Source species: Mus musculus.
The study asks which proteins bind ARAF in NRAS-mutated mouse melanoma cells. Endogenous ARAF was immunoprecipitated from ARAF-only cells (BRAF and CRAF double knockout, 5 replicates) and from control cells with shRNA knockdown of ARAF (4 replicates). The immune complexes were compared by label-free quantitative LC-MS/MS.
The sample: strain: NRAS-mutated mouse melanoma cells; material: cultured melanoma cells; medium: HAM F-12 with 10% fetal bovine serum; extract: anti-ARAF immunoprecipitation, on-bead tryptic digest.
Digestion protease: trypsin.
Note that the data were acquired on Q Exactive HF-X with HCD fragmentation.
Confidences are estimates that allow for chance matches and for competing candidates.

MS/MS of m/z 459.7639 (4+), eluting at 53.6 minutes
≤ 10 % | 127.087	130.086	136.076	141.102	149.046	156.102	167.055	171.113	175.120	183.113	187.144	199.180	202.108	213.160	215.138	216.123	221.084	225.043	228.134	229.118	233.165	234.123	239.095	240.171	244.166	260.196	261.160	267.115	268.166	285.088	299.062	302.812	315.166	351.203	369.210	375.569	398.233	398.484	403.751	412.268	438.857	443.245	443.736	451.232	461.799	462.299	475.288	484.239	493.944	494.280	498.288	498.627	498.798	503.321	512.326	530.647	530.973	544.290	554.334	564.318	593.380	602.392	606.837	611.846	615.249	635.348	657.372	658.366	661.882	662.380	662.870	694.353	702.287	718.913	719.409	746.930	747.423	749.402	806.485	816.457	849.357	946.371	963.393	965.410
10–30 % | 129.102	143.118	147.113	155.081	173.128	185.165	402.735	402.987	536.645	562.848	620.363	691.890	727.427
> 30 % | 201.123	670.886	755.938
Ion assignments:
y1: 147.113
y2: 244.166
y7++: 412.268
y8++: 461.799
y9++: 512.326
y10++: 562.848
y10+++: 375.569
y11++: 620.363
y12++: 670.886
y13++: 727.427
y14++: 755.938
y15+++: 536.645
y15++++: 402.735
b2: 229.118
y1-H2O: 129.102
y1-NH3: 130.086
y7-NH3++: 403.751
y9-H2O++: 503.321
y10-NH3++: 554.334
y11-NH3++: 611.846
y12-H2O++: 661.882
y12-NH3++: 662.380
y13-NH3++: 718.913
y14-H2O++: 746.930
y14-NH3++: 747.423
a2: 201.123
internal-PG-CO: 127.087
internal-GL-CO: 143.118
internal-PG: 155.081
internal-GL: 171.113
internal-LT-CO: 187.144
internal-LT: 215.138
internal-IPG: 268.166
internal-PGLT: 369.210
internal-PGLTD: 484.239
y15++++ isotope: 402.987
y13-NH3++ isotope: 719.409
Match: DIPGLTDTTVPRRLGPK (99%)
Modifications: none
Molecular formula: C80H138N24O25
Theoretical neutral mass: 1835.0265 Da
Matched intensity: 64%
From protein: Small ribosomal subunit protein eS6 (Rps6, P62754)
Precursor neutral mass: 1835.026 Da
Order taken from the database: D1-I2, P11-G15